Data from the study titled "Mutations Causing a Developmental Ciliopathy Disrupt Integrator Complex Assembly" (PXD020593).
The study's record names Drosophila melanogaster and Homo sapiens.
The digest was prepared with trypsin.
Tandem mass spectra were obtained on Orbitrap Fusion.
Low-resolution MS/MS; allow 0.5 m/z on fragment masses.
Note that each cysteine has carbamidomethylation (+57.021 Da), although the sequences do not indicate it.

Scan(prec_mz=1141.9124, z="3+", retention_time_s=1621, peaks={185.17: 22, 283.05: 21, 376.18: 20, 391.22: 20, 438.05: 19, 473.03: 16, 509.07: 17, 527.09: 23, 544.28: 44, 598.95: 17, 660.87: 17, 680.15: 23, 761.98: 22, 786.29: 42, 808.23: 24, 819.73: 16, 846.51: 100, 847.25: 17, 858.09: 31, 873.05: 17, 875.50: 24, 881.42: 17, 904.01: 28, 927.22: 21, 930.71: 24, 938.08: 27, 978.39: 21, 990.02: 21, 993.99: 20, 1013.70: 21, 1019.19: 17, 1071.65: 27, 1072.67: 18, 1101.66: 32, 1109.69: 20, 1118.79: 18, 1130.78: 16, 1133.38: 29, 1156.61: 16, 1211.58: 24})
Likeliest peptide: AIAAAEIESYQAINSSIPSGGLPMHQTAAPATQK (low)
Observed mass: 3422.715 Da
Explained peaks: b2 = 185.17, y3 = 376.18, y5 = 544.28, y17 2+ = 846.51, b17-H2O 2+ = 858.09, y20 2+ = 990.02